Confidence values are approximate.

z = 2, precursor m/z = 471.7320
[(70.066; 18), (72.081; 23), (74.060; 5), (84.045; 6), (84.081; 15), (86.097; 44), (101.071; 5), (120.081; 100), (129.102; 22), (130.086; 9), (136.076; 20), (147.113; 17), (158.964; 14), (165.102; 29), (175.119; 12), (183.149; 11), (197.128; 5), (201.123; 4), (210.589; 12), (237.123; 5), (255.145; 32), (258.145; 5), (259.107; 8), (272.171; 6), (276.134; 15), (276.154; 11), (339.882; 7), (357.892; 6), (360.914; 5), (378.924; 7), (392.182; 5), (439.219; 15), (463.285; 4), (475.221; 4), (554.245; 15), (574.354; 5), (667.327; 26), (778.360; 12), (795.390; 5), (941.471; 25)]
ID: FQIDYEK (99%)
Intensity explained: 60% | Bond coverage: 6 of 6 | From protein: DUF59 domain-containing protein (NVIE_027360, A0A060HNH4) | Residues: 111-117 | Observed mass: 941.449 Da
Ions assigned: y1 (147.113); y2 (276.154); y3 (439.219); y4 (554.245); y5 (667.327); y6 (795.390); b2 (276.134); y1-H2O (129.102); y1-NH3 (130.086); y2-H2O (258.145); y6-NH3 (778.360); b2-NH3 (259.107); int(IDY) (392.182); imm. E-H2O (84.045); imm. K-NH3 (84.081); imm. L/I (86.097); imm. Q (101.071); imm. F (120.081); imm. Y (136.076)

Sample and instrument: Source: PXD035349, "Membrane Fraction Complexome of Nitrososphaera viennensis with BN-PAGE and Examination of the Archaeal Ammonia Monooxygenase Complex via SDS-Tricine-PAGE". Sample organism: Nitrososphaera viennensis EN76. Sample conditions: strain: EN76; material: membrane fraction; medium: freshwater medium with ammonium chloride and pyruvate; setting: continuous bioreactor culture; extract: n-dodecyl-beta-D-maltoside solubilised membrane proteins, gel bands. Proteolytic enzyme: trypsin. Which instrument? Q Exactive HF. Fragments with a clear isotope pattern were recalculated as singly charged ions.